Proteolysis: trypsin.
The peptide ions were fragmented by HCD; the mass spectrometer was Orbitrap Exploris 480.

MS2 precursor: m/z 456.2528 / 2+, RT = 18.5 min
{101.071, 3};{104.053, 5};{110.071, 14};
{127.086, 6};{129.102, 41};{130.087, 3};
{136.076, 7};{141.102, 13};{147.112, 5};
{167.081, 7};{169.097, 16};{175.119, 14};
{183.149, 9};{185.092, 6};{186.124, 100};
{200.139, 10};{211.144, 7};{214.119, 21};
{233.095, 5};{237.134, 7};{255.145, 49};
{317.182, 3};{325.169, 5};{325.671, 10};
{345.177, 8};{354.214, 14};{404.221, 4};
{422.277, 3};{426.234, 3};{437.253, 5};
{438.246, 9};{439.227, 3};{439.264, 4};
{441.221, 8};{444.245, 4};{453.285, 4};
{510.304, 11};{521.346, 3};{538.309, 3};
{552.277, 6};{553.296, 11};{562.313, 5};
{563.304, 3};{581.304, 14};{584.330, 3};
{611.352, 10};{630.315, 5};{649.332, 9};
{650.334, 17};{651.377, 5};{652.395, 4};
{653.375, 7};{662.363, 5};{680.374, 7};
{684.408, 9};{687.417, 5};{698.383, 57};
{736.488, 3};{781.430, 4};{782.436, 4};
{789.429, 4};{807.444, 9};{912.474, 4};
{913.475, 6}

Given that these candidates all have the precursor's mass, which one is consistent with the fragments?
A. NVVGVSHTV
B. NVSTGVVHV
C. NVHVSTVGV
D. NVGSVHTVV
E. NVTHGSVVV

B
Tally of matched b and y ions: 2 for A, 7 for B, 2 for C, 2 for D and 2 for E.

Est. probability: 99%
Labelled peaks: 110.071 imm(H) | 186.124 a2+ | 214.119 b2+ | 237.134 y2-H2O+ | 255.145 y2+ | 345.177 int(VSTG) | 354.214 y3+ | 453.285 y4+ | 510.304 y5+ | 611.352 y6+ | 680.374 y7-H2O+ | 698.383 y7+